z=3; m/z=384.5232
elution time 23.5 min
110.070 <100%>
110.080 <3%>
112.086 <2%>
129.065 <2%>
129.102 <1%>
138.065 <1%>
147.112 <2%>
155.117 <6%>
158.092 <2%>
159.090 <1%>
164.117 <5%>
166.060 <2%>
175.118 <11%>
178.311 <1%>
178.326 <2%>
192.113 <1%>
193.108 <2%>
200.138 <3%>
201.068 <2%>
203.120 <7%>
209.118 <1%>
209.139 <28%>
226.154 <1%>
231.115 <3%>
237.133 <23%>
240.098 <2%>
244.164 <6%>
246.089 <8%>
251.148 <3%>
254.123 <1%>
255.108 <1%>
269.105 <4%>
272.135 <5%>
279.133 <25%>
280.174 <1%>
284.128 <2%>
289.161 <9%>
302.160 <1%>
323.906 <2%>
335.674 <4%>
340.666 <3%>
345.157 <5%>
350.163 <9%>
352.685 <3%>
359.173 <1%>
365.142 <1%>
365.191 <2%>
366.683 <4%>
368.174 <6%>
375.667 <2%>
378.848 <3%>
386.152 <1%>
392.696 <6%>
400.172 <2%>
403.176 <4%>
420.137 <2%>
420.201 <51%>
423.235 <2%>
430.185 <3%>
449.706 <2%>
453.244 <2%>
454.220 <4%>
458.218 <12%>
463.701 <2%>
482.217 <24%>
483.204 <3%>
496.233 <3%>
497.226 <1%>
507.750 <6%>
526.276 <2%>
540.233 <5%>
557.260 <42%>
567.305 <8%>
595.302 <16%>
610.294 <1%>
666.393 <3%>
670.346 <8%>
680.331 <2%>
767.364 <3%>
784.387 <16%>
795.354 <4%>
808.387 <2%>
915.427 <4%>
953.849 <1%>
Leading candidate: HVMNLHMNR
How sure: 50%
Alternatives: HVMNIHMNR - 50%
Leucine and isoleucine cannot be told apart here.
Peak identities for the leading candidate: 175.118 = y_1, 289.161 = y_2, 420.201 = y_3, 557.260 = y_4, 279.133 = y_4++, 670.346 = y_5, 335.674 = y_5++, 784.387 = y_6, 392.696 = y_6++, 915.427 = y_7, 458.218 = y_7++, 507.750 = y_8++, 237.133 = b_2, 368.174 = b_3, 482.217 = b_4, 595.302 = b_5, 366.683 = b_6++, 158.092 = y_1-NH3, 272.135 = y_2-NH3, 403.176 = y_3-NH3, 540.233 = y_4-NH3, 767.364 = y_6-NH3, 449.706 = y_7-NH3++, 350.163 = b_3-H2O, 209.139 = a_2, 454.220 = a_4, 567.305 = a_5, 378.848 = precursor-NH3+++, 203.120 = internal VM-CO, 231.115 = internal VM, 246.089 = internal MN, 251.148 = internal LH, 269.105 = internal HM, 345.157 = internal VMN, 359.173 = internal MNL, 365.191 = internal NLH, 496.233 = internal MNLH, 110.070 = imm(H), 112.086 = imm(R-NH3)

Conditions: Species in the dataset: Yarrowia lipolytica and Rhodotorula toruloides. Conditions of this sample: strain: IFO0880; material: cells; method: label-free data-dependent acquisition, Orbitrap Fusion Lumos. Proteins were subjected to digestion with trypsin. Ions fragmented via HCD.